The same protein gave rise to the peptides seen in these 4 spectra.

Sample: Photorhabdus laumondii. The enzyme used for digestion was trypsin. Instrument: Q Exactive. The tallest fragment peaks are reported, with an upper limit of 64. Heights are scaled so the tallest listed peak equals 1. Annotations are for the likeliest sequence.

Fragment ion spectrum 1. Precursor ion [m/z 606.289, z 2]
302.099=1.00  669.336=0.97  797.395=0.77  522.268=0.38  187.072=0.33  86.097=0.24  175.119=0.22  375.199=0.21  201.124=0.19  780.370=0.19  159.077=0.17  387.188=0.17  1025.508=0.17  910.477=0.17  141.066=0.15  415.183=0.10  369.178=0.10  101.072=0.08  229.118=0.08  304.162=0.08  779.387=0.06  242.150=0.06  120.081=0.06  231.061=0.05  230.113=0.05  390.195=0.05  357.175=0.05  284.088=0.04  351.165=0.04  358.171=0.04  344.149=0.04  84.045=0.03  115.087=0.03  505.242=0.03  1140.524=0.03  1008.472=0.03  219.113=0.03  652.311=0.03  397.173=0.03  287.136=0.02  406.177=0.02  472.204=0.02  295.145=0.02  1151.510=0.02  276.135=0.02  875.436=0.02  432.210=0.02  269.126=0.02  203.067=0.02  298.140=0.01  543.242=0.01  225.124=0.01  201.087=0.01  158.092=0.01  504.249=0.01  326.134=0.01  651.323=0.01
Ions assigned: {"y(1) +R": 175.12, "y(2) +E": 304.16, "y(3) +A": 375.20, "y(4) +F": 522.27, "y(5) +F": 669.34, "y(6) +Q": 797.40, "y(7) +L": 910.48, "y(8) +D": 1025.51, "y(9) +D": 1140.52, "b(2) +AD": 187.07, "b(3) +D": 302.10, "b(4) +L": 415.18, "b(5) +Q": 543.24, "y(1)-NH3": 158.09, "y(2)-NH3": 287.14, "y(3)-NH3": 358.17, "y(4)-H2O": 504.25, "y(4)-NH3": 505.24, "y(5)-H2O": 651.32, "y(5)-NH3": 652.31, "y(6)-H2O": 779.39, "y(6)-NH3": 780.37, "y(6)-H2O++": 390.20, "y(8)-NH3": 1008.47, "b(3)-H2O": 284.09, "b(4)-H2O": 397.17, "a(2)": 159.08, "a(4)": 387.19, "internal-AE": 201.09, "internal-DL-CO": 201.12, "internal-DD-CO": 203.07, "internal-FA": 219.11, "internal-DL": 229.12, "internal-DD": 231.06, "internal-LQ": 242.15, "internal-QF": 276.14, "internal-FF": 295.15, "internal-DDL": 344.15, "internal-DLQ": 357.18, "internal-DDLQ": 472.20, "imm E-H2O": 84.05, "imm L/I": 86.10, "imm Q": 101.07, "imm F": 120.08}
Sequences that fit:
#1 ADDLQFFAER, firm

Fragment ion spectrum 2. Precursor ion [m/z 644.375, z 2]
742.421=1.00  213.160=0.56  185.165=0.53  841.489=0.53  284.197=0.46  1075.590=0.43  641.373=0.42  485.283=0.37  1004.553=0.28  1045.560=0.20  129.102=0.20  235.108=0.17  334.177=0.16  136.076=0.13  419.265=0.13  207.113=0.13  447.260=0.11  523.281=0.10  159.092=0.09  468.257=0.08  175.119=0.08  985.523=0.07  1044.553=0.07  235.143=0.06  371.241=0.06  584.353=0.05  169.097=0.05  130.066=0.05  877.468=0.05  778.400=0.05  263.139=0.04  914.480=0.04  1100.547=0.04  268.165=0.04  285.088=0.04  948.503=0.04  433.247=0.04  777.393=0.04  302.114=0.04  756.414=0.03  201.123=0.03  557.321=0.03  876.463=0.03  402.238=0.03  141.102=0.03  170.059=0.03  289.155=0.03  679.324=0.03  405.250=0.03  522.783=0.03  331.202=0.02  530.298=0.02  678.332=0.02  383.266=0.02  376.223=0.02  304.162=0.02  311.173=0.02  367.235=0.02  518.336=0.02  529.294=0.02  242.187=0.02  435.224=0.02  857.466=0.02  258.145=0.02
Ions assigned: {"y(1) +R": 175.12, "y(4) +PNV": 485.28, "y(5) +V": 584.35, "y(6) +G": 641.37, "y(7) +T": 742.42, "y(8) +V": 841.49, "y(9) +Y": 1004.55, "y(10) +A": 1075.59, "b(2) +LV": 213.16, "b(3) +A": 284.20, "b(4) +Y": 447.26, "y(4)-NH3": 468.26, "y(10)-H2O++": 529.29, "a(2)": 185.17, "a(4)": 419.27, "internal-VT": 201.12, "internal-AY-CO": 207.11, "internal-AY": 235.11, "internal-YV-CO": 235.14, "internal-VTG": 258.15, "internal-YV": 263.14, "internal-VPN": 311.17, "internal-VAY": 334.18, "internal-VAYV": 433.25, "internal-AYVT": 435.22, "imm Y": 136.08}
Sequences that fit:
#1 LVAYVTGVPNVR, firm

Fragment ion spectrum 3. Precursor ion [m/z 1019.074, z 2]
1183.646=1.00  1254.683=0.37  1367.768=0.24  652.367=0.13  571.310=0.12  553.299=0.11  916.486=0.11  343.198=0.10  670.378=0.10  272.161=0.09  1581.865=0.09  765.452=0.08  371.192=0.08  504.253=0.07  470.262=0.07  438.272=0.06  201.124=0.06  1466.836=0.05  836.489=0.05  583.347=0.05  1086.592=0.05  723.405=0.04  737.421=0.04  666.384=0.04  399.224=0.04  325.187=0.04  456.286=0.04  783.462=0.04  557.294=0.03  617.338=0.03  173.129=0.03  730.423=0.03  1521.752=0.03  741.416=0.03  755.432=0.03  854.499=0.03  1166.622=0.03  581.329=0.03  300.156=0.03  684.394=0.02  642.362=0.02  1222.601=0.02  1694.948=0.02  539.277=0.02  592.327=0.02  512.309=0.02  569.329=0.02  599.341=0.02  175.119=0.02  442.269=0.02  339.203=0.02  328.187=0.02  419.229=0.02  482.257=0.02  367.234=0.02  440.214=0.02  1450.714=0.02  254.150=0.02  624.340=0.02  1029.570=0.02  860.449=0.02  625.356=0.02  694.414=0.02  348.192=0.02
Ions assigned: {"y(1) +R": 175.12, "y(5)": 504.25, "y(6) +I": 617.34, "y(7) +I": 730.42, "y(9) +GE": 916.49, "y(10) +I": 1029.57, "y(11) +G": 1086.59, "y(12) +P": 1183.65, "y(12)++": 592.33, "y(13) +A": 1254.68, "y(14) +L": 1367.77, "y(15) +V": 1466.84, "y(16) +D": 1581.87, "y(17) +L": 1694.95, "b(2) +TV": 201.12, "b(3) +A": 272.16, "b(4) +A": 343.20, "b(5) +L": 456.29, "b(6) +D": 571.31, "b(7) +V": 670.38, "b(8) +L": 783.46, "b(9) +A": 854.50, "y(12)-NH3": 1166.62, "b(3)-H2O": 254.15, "b(4)-H2O": 325.19, "b(5)-H2O": 438.27, "b(6)-H2O": 553.30, "b(7)-H2O": 652.37, "b(8)-H2O": 765.45, "b(9)-H2O": 836.49, "a(2)": 173.13, "internal-ALD": 300.16, "internal-LDV": 328.19, "internal-LAPG": 339.20, "internal-AALD": 371.19, "internal-ALDV": 399.22}
Sequences that fit:
#1 TVAALDVLAPGIGEIIGGSQR, firm
Likely interfering peptide: TFVAVADLNTFAAAAAAVC[Carbamidomethyl]R, 2+, precursor 1020.03. Ions: b(3) 348.19, b(4) 419.23, y(9) 860.45, y(12) 1222.60, y(14) 1450.71, y(15) 1521.75

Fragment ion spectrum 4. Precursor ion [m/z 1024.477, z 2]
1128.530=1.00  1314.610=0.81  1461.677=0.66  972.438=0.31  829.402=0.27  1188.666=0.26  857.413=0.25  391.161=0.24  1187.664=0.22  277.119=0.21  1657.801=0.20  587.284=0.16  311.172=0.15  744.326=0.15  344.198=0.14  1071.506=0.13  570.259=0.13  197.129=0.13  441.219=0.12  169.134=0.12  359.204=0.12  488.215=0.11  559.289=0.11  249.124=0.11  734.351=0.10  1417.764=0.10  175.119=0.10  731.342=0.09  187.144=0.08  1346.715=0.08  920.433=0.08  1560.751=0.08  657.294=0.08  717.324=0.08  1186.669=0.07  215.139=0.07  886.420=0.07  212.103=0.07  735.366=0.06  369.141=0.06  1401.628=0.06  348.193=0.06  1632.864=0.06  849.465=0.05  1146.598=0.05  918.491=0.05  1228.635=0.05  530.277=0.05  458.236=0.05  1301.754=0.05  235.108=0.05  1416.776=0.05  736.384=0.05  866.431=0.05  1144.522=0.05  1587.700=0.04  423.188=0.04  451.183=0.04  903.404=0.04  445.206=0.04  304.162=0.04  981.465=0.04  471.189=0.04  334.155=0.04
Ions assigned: {"y(1) +R": 175.12, "y(2) +E": 304.16, "y(3) +H": 441.22, "y(4) +E": 570.26, "y(5) +S": 657.29, "y(6) +S": 744.33, "y(7) +L": 857.41, "y(8) +D": 972.44, "y(9) +V": 1071.51, "y(10) +G": 1128.53, "y(11) +W": 1314.61, "y(12) +F": 1461.68, "y(12)++": 731.34, "y(13) +V": 1560.75, "y(14) +P": 1657.80, "y(14)++": 829.40, "y(15)++ +N": 886.42, "b(2) +FE": 277.12, "b(3) +N": 391.16, "b(4) +P": 488.22, "b(5) +V": 587.28, "b(6) +F": 734.35, "b(7) +W": 920.43, "b(4)-NH3": 471.19, "b(6)-NH3": 717.32, "b(7)-NH3": 903.40, "a(2)": 249.12, "a(5)": 559.29, "internal-PV-CO": 169.13, "internal-PV": 197.13, "internal-NP": 212.10, "internal-NPV": 311.17, "internal-FW": 334.16, "internal-PVF": 344.20, "internal-NPVF": 458.24, "internal-PVFW": 530.28, "b(6) M+1": 735.37}
Sequences that fit:
#1 FENPVFWGVDLSSEHER, firm

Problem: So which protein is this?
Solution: Asparagine--tRNA ligase (asnS, Q7N622).

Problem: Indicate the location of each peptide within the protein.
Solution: ADDLQFFAER (282-291), FENPVFWGVDLSSEHER (327-343), TVAALDVLAPGIGEIIGGSQR (376-396), LVAYVTGVPNVR (441-452).

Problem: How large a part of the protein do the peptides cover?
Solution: The covered part amounts to 60 of 466 residues (13%).